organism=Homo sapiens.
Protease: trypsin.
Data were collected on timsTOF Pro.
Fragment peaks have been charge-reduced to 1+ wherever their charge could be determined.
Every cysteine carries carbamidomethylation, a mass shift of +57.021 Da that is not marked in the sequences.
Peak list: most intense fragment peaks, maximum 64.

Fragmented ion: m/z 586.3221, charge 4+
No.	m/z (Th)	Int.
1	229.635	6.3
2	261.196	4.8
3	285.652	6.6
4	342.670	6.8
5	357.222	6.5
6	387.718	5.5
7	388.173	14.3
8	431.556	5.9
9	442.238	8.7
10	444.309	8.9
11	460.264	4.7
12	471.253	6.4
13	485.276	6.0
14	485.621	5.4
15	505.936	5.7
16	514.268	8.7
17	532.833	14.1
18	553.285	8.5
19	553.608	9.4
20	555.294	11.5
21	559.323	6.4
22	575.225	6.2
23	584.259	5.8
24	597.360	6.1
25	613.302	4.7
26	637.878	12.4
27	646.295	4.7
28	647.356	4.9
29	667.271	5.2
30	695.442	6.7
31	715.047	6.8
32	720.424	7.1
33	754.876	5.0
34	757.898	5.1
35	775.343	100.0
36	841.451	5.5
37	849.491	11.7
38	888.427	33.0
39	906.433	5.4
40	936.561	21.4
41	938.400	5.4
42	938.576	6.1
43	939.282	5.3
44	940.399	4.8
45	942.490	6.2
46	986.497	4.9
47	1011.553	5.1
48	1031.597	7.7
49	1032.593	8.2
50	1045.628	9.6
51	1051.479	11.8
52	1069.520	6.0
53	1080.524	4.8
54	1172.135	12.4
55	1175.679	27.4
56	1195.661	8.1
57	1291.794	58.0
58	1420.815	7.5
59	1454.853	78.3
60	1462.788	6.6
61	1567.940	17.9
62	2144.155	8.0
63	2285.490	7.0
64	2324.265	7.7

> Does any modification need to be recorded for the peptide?
No, nothing to report.

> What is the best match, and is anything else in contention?
SLRECELYVQKHNIQALLK
Est. probability: 99%

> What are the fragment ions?
444.309 y4, 936.561 y8, 532.833 y9^2, 1291.794 y11, 1454.853 y12, 485.621 y12^3, 1567.940 y13, 357.222 b3, 646.295 b5, 775.343 b6, 388.173 b6^2, 888.427 b7, 1051.479 b8, 553.285 b13^3, 460.264 y8-NH3^2, 1175.679 y10-NH3, 637.878 y11-NH3^2, 575.225 internal RECE

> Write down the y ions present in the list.
y4, y8, y9, y11, y12 and y13.

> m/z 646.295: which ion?
At m/z 646.295: b5, corresponding to the first 5 residues (SLREC), charge 1+.

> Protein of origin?
cAMP-dependent protein kinase type I-alpha regulatory subunit (PRKAR1A, P10644), residues 14 to 32.